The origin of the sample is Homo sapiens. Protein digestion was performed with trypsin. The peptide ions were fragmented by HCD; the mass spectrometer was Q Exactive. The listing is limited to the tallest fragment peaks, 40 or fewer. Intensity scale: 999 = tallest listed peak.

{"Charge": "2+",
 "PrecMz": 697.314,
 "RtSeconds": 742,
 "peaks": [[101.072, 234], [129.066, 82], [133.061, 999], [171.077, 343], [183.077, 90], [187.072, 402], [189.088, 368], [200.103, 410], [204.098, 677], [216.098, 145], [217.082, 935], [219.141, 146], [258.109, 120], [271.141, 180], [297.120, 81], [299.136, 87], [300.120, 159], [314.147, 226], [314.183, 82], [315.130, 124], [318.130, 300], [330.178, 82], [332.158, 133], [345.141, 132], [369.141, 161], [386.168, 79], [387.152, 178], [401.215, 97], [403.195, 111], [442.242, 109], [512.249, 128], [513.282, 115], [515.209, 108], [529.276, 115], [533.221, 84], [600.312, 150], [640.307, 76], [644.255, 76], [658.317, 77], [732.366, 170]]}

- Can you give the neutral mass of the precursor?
  1392.613 Da. Working: subtract the proton mass 1.00728 from the m/z, then multiply by 2.

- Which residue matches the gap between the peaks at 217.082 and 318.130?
  Between the peaks lies a gap of 101.048, matching threonine (T), for which the residue mass is 101.048.

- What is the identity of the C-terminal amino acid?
  Residue: asparagine (N).

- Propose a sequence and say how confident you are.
  TDTSQESK[GG]AQAN
Match confidence: 99%

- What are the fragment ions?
  imm. Q = 101.072, y1 = 133.061, y2-NH3 = 187.072, a2 = 189.088, internal AQ = 200.103, y2 = 204.098, internal SQ = 216.098, b2 = 217.082, internal QE = 258.109, internal AQA = 271.141, b3-H2O = 300.120, y3-H2O = 314.147, internal K[GG]A = 314.183, y3-NH3 = 315.130, b3 = 318.130, internal SK[GG] = 330.178, y3 = 332.158, internal SQE = 345.141, y4-NH3 = 386.168, b4-H2O = 387.152, internal SK[GG]A = 401.215, y4 = 403.195, internal K[GG]AQ = 442.242, internal K[GG]AQA = 513.282, b5-H2O = 515.209, internal SK[GG]AQ = 529.276, b5 = 533.221, b6-H2O = 644.255, y6 = 732.366